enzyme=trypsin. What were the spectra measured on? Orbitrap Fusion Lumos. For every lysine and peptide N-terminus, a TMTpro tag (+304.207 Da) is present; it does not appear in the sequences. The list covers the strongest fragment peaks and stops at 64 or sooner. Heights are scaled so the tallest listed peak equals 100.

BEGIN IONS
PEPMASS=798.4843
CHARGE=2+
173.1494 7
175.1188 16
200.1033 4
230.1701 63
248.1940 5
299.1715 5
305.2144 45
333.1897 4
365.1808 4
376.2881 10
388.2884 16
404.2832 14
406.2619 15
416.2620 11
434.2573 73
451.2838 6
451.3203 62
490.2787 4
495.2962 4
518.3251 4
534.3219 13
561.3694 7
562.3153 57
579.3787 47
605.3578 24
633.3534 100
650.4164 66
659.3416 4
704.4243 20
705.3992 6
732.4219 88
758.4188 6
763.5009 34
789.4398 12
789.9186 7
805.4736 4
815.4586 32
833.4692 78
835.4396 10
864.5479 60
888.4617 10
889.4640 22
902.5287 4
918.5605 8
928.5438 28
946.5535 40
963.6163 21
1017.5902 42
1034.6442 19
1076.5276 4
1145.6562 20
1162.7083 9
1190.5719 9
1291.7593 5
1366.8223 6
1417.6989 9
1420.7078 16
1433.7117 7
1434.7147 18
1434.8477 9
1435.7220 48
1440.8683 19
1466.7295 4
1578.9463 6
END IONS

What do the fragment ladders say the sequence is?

A precursor at m/z 798.4843 with charge 2+ means a neutral mass of 1594.954 Da.

Starting from water plus a proton (19.018), the y series reads from the C-terminus:
y1 451.3203: +432.3025 = K(+304.21)
y2 579.3787: +128.0584 = Q
y3 650.4164: +71.0377 = A
y4 763.5009: +113.0845 = L/I
y5 864.5479: +101.0470 = T
y6 963.6163: +99.0684 = V
y7 1034.6442: +71.0279 = A
y8 1162.7083: +128.0641 = Q
Between the last y ion and the whole peptide (MH+): 433.25 = E with the terminal +304.21

b ions: N-terminus first, starting mass one proton (1.007):
b1 434.2573: +433.2500 = E with the terminal +304.21
b2 562.3153: +128.0580 = Q
b3 633.3534: +71.0381 = A
b4 732.4219: +99.0685 = V
b5 833.4692: +101.0473 = T
b6 946.5535: +113.0843 = L/I
b7 1017.5902: +71.0367 = A
b8 1145.6562: +128.0660 = Q
Between the last b ion and the whole peptide (MH+ - H2O): 432.29 = K(+304.21)

This spectrum was matched to EQAVTLAQK, which has a computed mass of 1594.954 Da. The masses do not tell L from I, so that choice is not read from the ladders.

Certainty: confident, 99%
Labelled peaks:
| m/z | ion |
|---|---|
| 633.3534 | b(3) |
| 732.4219 | b(4) |
| 833.4692 | b(5) |
| 434.2573 | b(1) |
| 650.4164 | y(3) |
| 451.3203 | y(1) |
| 864.5479 | y(5) |
| 562.3153 | b(2) |
| 579.3787 | y(2) |
| 305.2144 | whole tag |
| 1017.5902 | b(7) |
| 946.5535 | b(6) |
| 763.5009 | y(4) |
| 815.4586 | b(5)-18 |
| 928.5438 | b(6)-18 |
| 605.3578 | a(3) |
| 963.6163 | y(6) |
| 1145.6562 | b(8) |
| 704.4243 | a(4) |
| 1034.6442 | y(7) |
| 406.2619 | a(1) |
| 534.3219 | a(2) |
| 1162.7083 | y(8) |
| 918.5605 | a(6) |
| 561.3694 | y(2)-18 |
| 299.1715 | internal QAV |
| 805.4736 | a(5) |
| 200.1033 | internal QA |